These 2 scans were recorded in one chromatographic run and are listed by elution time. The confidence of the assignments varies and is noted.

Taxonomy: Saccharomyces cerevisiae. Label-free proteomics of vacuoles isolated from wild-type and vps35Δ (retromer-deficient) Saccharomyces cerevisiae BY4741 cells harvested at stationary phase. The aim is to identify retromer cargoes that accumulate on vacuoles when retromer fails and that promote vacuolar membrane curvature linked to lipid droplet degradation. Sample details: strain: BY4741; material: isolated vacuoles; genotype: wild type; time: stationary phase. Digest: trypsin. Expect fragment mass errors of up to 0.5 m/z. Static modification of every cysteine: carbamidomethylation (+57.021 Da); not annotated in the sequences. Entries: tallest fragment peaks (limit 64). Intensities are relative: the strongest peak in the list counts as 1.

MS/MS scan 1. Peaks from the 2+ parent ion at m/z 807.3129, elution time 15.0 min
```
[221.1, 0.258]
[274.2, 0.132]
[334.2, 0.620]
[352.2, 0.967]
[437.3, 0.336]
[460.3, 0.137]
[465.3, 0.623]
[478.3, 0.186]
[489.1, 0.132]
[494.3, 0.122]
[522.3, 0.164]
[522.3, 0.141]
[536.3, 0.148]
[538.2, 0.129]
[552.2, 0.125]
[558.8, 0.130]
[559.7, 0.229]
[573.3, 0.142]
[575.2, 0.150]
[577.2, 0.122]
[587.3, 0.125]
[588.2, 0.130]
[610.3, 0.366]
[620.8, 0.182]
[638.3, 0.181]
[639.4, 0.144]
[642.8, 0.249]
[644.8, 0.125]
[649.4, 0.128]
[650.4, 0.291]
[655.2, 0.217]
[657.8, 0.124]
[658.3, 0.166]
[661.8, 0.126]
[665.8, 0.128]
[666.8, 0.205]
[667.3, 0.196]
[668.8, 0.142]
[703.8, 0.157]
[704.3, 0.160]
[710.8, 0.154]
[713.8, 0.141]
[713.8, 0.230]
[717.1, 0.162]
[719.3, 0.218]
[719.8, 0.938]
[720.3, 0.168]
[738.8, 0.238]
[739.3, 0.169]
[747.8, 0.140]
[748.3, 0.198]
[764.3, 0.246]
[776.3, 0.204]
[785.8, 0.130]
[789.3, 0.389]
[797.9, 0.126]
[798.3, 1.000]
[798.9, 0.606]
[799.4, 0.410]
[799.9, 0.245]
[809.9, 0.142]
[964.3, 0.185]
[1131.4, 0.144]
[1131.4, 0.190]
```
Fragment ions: none
Proposed sequence: unidentified

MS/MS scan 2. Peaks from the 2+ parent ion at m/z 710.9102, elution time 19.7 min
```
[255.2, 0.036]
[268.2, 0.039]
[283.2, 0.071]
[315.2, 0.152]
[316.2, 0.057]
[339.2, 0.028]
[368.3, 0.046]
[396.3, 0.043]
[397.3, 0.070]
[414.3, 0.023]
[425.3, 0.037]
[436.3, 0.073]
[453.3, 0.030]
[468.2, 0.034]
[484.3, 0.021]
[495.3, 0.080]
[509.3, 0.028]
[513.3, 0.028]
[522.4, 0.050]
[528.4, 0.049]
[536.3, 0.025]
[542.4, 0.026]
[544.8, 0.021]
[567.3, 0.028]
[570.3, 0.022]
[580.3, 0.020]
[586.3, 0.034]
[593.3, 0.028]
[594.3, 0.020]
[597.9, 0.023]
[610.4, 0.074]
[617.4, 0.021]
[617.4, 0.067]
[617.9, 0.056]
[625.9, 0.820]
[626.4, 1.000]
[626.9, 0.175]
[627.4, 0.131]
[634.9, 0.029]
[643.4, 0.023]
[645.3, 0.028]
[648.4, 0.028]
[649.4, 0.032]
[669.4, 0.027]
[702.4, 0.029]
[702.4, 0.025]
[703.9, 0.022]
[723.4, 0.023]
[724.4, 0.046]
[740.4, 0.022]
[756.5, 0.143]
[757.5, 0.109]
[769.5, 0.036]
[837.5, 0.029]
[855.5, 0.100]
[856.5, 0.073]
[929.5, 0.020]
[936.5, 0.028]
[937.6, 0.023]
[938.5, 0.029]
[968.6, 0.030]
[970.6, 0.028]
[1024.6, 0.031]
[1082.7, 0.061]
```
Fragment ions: none
Proposed sequence: unassigned